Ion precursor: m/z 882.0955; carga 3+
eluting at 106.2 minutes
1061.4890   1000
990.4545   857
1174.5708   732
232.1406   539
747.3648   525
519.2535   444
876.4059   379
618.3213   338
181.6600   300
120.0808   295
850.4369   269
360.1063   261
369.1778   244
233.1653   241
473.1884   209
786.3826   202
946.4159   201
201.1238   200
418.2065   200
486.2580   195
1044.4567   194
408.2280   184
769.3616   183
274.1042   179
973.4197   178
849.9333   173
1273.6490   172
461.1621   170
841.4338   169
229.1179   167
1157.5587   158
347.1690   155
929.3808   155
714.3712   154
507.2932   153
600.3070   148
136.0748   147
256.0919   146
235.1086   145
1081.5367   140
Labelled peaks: [(232.14, "y2 +GR"), (347.17, "y3 +D"), (418.21, "y4 +A"), (519.25, "y5 +T"), (618.32, "y6 +V"), (747.36, "y7 +E"), (876.41, "y8 +E"), (990.45, "y9 +N"), (1061.49, "y10 +A"), (1174.57, "y11 +L"), (1273.65, "y12 +V"), (849.93, "y17++"), (274.10, "b3 +ADS"), (486.26, "b5 +LV"), (600.31, "b6 +N"), (786.38, "b7 +W"), (946.42, "b8 +C(cam)"), (973.42, "y9-NH3"), (1044.46, "y10-NH3"), (1157.56, "y11-NH3"), (841.43, "y17-NH3++"), (256.09, "b3-H2O"), (369.18, "b4-H2O"), (769.36, "b7-NH3"), (929.38, "b8-NH3"), (201.12, "int SL"), (229.12, "int EV"), (461.16, "int NWC(cam)"), (850.44, "y17++ iso1")]
Sequence: ADSLVNWC(cam)PGLGTVLANEEVTADGR
Match probability: 0.99
Elemental formula: C112H178N32O40S | Calculated monoisotopic mass: 2643.2599 Da | Matched intensity: 80% | Measured neutral mass: 2643.265 Da | Residues the ladder does not order: A1-S3, L4-V5, P9-T13, G24-R25

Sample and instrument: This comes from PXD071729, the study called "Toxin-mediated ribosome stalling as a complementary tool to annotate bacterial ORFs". The sample is from Mycobacterium tuberculosis H37Rv. Peptides were produced with trypsin as the protease. Acquired on Orbitrap Eclipse.